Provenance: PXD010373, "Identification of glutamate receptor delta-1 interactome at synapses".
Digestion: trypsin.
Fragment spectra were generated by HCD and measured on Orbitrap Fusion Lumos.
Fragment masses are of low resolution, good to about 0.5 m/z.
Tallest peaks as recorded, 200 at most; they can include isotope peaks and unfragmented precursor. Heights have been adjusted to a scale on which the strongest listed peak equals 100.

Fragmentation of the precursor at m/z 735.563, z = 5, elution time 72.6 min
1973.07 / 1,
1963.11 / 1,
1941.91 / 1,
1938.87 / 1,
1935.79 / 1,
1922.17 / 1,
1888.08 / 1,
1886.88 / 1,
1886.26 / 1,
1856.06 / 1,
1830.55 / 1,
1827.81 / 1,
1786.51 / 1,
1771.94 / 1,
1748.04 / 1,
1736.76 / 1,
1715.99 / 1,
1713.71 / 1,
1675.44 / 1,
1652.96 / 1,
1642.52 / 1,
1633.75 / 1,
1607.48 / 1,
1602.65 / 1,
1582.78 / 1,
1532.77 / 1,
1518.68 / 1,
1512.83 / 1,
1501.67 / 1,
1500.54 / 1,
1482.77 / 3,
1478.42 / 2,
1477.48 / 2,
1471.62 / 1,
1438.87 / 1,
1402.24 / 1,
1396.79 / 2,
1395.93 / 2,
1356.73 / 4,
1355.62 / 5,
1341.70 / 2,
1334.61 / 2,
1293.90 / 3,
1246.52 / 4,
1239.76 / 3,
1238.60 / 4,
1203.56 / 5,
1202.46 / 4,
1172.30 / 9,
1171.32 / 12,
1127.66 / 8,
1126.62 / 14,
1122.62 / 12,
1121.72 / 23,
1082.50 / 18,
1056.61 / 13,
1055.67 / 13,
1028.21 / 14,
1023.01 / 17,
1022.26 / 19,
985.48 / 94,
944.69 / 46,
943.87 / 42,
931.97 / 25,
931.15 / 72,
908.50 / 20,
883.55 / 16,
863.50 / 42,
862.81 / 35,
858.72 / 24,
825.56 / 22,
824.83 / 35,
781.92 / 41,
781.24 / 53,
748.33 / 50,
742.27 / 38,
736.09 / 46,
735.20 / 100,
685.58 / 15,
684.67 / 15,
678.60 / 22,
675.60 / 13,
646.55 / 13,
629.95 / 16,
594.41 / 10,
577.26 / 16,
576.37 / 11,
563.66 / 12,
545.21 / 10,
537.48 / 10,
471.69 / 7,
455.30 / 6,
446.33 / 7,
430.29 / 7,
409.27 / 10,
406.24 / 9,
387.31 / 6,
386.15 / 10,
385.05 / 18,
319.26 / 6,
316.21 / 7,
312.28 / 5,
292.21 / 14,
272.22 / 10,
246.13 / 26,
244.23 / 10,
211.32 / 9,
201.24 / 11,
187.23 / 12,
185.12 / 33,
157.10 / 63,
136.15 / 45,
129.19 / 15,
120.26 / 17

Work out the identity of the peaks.
272.22,y(2)
742.27,y(6)
1055.67,y(9)
1126.62,y(10)
1482.77,y(13)
943.87,y(17)^2
629.95,y(17)^3
675.60,y(18)^3
1121.72,y(20)^2
748.33,y(20)^3
1171.32,y(21)^2
781.24,y(21)^3
824.83,y(22)^3
1293.90,y(23)^2
862.81,y(23)^3
1395.93,y(25)^2
931.15,y(25)^3
1477.48,y(26)^2
985.48,y(26)^3
1028.21,y(27)^3
1082.50,y(28)^3
185.12,b(2)
316.21,b(3)
430.29,b(4)
1202.46,b(10)
576.37,b(5)-NH3
157.10,a(2) or y(1)-H2O
120.26,F immonium
136.15,Y immonium
1127.66,y(10) isotope

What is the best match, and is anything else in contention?
* AIMNYQYGFNMVMSHPHAVNEIALSLNNKNPR 99%

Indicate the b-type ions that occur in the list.
b2, b3, b4 and b10.